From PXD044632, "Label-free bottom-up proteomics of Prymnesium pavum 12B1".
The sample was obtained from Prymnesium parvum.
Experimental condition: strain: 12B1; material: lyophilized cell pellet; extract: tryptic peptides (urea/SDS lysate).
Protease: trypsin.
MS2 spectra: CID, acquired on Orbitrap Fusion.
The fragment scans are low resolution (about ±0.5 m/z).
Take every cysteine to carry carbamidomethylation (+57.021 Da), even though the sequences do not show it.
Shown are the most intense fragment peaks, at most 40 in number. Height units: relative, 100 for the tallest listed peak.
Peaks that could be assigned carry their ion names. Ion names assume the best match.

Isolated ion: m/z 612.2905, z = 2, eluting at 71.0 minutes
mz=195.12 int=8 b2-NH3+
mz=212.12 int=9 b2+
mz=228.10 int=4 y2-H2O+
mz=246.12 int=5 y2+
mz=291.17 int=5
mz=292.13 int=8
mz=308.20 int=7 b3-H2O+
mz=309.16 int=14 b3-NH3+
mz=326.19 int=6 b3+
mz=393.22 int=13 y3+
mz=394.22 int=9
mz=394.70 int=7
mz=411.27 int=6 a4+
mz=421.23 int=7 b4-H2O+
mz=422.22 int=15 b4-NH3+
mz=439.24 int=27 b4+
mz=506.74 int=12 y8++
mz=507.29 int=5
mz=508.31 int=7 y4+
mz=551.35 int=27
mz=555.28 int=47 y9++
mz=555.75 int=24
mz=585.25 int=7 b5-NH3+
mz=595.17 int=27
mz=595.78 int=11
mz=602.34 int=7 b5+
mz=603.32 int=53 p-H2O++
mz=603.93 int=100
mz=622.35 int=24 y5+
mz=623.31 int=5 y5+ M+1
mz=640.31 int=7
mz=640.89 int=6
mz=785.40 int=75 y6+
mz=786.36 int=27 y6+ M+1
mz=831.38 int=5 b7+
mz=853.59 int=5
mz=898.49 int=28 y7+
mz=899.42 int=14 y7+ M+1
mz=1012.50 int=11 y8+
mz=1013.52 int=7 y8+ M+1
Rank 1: NPNLYNDFAR
Est. probability: 99%
PTMs: none; Calculated mass: 1222.5731 Da; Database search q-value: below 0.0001; From protein: Acyl-[acyl-carrier-protein] desaturase (AB1Y20_017947, A0AB34JQP6); Location: 316-325; Protein's organism: Prymnesium parvum; Measured neutral mass: 1222.566 Da; Residues the ladder does not order: A9-R10